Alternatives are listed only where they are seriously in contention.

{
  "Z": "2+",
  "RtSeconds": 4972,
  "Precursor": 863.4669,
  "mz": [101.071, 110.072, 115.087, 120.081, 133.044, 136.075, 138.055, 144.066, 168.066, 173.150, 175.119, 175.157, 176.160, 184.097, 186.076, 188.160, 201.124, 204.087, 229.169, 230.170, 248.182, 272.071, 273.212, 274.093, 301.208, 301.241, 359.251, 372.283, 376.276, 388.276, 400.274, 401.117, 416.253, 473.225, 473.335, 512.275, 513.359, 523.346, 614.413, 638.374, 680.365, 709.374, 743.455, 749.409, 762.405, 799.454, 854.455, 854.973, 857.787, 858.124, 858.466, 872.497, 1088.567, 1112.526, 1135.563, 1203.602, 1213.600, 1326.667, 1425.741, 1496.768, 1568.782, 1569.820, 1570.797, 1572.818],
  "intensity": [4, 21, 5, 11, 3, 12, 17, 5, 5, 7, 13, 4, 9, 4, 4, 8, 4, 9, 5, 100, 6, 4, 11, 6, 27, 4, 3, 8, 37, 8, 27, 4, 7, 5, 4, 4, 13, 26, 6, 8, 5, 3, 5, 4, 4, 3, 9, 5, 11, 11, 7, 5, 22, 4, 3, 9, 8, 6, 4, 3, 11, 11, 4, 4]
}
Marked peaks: 120.08 F immonium, 230.17 cleaved tag, 273.21 a(1), 301.21 b(1), 359.25 y(1)-NH3, 372.28 a(2), 376.28 y(1), 400.27 b(2), 473.23 internal LTEE, 513.36 b(3), 523.35 y(2), 614.41 b(4), 638.37 y(3), 743.46 b(5), 854.46 y(5), 854.97 precursor-NH3++, 872.50 b(6), 1088.57 b(8), 1112.53 y(7), 1203.60 b(9), 1213.60 y(8), 1326.67 y(9), 1425.74 y(10)
Likeliest peptide: (+229.16)-AVLTEETDDFK(+229.16)
Certainty: 99%
Modifications: a TMT 6/10/11-plex tag on the N-terminus and a TMT 6/10/11-plex tag on K11
Chemical formula: C71[13C]8H126N14[15N]2O26
Error: -2.7 ppm
Explained intensity: 57%
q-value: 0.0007
Peptide ends: one end was not made by the enzyme
Order taken from the database: T7-D8

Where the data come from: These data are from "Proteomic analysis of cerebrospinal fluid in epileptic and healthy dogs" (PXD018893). The sample was taken from Canis lupus familiaris. Sample details: material: cerebrospinal fluid. The protein sample was treated with trypsin for digestion. Source instrument: Q Exactive Plus.